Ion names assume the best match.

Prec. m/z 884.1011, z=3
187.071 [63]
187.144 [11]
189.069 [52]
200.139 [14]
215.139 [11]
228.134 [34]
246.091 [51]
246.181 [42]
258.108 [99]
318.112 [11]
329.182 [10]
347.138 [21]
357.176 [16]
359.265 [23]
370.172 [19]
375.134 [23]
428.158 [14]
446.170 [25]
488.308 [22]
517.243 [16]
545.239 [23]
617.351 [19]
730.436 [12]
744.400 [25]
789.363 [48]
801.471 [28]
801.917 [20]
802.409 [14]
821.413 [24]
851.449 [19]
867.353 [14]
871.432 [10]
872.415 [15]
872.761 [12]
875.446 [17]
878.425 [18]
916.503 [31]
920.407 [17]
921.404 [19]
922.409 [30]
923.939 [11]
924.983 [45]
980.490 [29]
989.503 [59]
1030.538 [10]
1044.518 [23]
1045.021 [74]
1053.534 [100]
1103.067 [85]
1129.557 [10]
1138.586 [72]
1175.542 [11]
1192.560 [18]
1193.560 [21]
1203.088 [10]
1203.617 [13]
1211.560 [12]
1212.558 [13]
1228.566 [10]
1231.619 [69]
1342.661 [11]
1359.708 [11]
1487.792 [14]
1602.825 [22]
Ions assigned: 246.181 (y2 +VK), 359.265 (y3 +L), 488.308 (y4 +E), 617.351 (y5 +E), 730.436 (y6 +I), 801.471 (y7 +A), 916.503 (y8 +D), 1359.708 (y11 +EEK(+57.02)), 1487.792 (y12 +K), 744.400 (y12++), 1602.825 (y13 +D), 801.917 (y13++), 851.449 (y14++ +V), 924.983 (y15++ +F), 989.503 (y16++ +E), 1053.534 (y17++ +Q), 1103.067 (y18++ +V), 1138.586 (y19++ +A), 802.409 (y20+++ +E), 1231.619 (y21++ +G), 821.413 (y21+++), 189.069 (b2 +GM), 246.091 (b3 +G), 375.134 (b4 +E), 446.170 (b5 +A), 545.239 (b6 +V), 980.490 (y16-H2O++), 1045.021 (y17-NH3++), 428.158 (b5-H2O), 347.138 (a4), 517.243 (a6), 878.425 (p-NH3+++), 187.071 (int GE), 200.139 (int VQ-CO), 228.134 (int VQ), 258.108 (int QE), 318.112 (int MGE), 357.176 (int VQE)
Matches:
1) GMGEAVQEFVDKEEK(+57.02)DAIEELVK, 0.55
2) GMGEAVQEFVDKEE(+57.02)KDAIEELVK, 0.10
3) GMGEAVQEFVDKE(+57.02)EKDAIEELVK, 0.05
4) GMGEAVQEFVDK(+57.02)EEKDAIEELVK, 0.05
Precursor neutral mass: 2649.281 Da

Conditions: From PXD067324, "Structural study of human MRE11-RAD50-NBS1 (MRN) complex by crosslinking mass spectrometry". The biological source of the sample is Homo sapiens. Crosslinking mass spectrometry of purified recombinant human MRE11-RAD50-NBS1 (MRN) complex bound to DNA in the presence of ATM, to support cryo-EM structural models of DNA end sensing. One crosslinked gel sample was injected twice with two stepped collision energy settings. Experimental condition: material: purified recombinant MRN complex with ATM and DNA; strain: Expi293F (expression host); treatment: BS3 crosslinking with 80 bp dsDNA, ATP and ATM; extract: in-gel trypsin digest. The protease here was trypsin. The data come from Orbitrap Exploris 480. Fragment m/z values are singly charged equivalents where a charge could be assigned, and as recorded otherwise.